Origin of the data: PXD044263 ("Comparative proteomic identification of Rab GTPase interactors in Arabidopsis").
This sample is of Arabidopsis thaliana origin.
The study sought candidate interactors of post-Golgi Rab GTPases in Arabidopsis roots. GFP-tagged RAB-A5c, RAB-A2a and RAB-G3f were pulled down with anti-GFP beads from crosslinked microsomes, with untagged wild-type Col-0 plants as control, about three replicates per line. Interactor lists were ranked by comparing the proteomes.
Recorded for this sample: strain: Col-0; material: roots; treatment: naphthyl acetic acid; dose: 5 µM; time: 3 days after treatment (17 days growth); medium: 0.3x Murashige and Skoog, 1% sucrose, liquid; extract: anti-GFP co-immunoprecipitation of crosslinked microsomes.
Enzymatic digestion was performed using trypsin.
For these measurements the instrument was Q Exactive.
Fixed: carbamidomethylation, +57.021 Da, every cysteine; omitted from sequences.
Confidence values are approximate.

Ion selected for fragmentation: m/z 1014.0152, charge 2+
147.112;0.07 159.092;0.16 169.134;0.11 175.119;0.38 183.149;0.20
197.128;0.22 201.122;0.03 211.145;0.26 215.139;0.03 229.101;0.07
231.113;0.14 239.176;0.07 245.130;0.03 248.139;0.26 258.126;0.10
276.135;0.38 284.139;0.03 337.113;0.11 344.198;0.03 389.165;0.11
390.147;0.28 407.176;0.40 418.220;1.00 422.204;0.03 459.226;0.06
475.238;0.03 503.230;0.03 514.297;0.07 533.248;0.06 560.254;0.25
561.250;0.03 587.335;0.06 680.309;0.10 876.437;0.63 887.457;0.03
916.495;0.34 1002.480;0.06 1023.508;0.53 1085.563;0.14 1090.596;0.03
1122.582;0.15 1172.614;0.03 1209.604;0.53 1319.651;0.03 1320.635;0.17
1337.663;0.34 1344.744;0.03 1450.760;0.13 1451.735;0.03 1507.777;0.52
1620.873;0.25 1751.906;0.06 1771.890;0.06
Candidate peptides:
- QFMLGLQSVFPVFDWGR (prob. 99%)
Mods: none | Calculated mass: 2026.0135 Da | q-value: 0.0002 | Measured neutral mass: 2026.016 Da
Assigned peaks: imm. W (159.092), internal PV-CO (169.134), y1 (175.119), internal PV (197.128), internal FP (245.130), a2 (248.139), b2-H2O (258.126), b2 (276.135), internal VFP (344.198), b3-H2O (389.165), b3-NH3 (390.147), b3 (407.176), y3 (418.220), internal PVFD (459.226), b4-NH3 (503.230), y4 (533.248), b5-NH3 (560.254), y5 (680.309), y7 (876.437), b8-H2O (887.457), y8 (1023.508), y9 (1122.582), y10 (1209.604), y11-H2O (1319.651), y11-NH3 (1320.635), y11 (1337.663), y12 (1450.760), y13 (1507.777), y14 (1620.873), y15 (1751.906)